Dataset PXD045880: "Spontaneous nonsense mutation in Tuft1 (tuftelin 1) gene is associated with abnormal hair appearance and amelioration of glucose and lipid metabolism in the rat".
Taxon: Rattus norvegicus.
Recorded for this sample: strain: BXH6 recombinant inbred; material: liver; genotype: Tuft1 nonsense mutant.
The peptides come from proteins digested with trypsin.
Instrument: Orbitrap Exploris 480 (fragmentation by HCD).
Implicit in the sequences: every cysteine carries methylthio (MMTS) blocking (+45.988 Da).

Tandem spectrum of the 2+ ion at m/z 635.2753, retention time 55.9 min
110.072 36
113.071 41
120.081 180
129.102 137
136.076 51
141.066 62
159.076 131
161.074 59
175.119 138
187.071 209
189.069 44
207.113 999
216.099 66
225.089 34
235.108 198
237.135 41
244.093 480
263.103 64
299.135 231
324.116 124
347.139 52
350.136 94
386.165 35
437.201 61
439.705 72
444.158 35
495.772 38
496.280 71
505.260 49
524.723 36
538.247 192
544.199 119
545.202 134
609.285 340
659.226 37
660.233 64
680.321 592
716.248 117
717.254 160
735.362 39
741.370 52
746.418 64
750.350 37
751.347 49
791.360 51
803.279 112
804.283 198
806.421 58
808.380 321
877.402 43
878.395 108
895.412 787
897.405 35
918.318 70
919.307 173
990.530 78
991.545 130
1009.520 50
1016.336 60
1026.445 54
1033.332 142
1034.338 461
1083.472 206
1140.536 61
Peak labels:
y1 175.119
y2 324.116
y3 437.201
y4 538.247
y5 609.285
y6 680.321
y7 808.380
y8 895.412
y9 1026.445
y10 1083.472
b2 187.071
b3 244.093
y7-17 791.360
y8-18 877.402
b5-18 444.158
a2 159.076
a3 216.099
int(GM-28) 161.074
int(GM) 189.069
int(MSQ) 347.139
Rank 1: GEGMSQAATICR 99%
Mods: only the fixed ones
Formula: C48H84N16O18S3
Monoisotopic mass: 1268.5312 Da
Mass error: +3.8 ppm
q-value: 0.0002
Taxon: Rattus norvegicus
Precursor neutral mass: 1268.536 Da
Order not shown by the fragments: G1-E2